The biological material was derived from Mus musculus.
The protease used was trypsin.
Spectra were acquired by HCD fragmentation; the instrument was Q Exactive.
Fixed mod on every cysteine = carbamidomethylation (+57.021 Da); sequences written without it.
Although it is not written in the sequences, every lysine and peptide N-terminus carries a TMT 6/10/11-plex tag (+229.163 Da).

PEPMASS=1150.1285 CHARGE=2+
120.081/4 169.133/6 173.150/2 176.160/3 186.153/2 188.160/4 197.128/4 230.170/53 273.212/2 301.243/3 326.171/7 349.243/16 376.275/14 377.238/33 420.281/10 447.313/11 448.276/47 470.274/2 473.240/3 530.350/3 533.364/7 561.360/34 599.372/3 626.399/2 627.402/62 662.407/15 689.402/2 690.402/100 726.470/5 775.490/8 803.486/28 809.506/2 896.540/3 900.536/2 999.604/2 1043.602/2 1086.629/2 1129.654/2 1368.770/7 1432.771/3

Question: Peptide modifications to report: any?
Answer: Modified: yes (oxidation on M11 and oxidation on M14).

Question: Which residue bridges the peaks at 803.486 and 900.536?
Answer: It works out to 97.050, which fits proline (P) (residue mass 97.053).

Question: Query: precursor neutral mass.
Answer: Computed: 2298.242 Da. Method: (m/z − 1.00728) × 2.

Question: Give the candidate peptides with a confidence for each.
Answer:
1. FALEIPVEFSM(ox)VPM(ox)AK | 0.99

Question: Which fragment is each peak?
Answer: Imm-F (120.081), int(PV-CO) (169.133), int(PV) (197.128), cleaved tag (230.170), int(PVE) (326.171), a1 (349.243), y1 (376.275), b1 (377.238), a2 (420.281), y2 (447.313), b2 (448.276), int(PVEF) (473.240), y3-CH4SO (530.350), a3 (533.364), b3 (561.360), y4-CH4SO (627.402), a4 (662.407), b4 (690.402), y5-CH4SO (726.470), a5 (775.490), b5 (803.486), b6 (900.536), b7 (999.604), y11-CH4SO (1432.771)

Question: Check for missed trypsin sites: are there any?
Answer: Zero missed sites.

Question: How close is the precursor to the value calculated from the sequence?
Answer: m/z (calc) = 1150.1277; error = +0.7 ppm.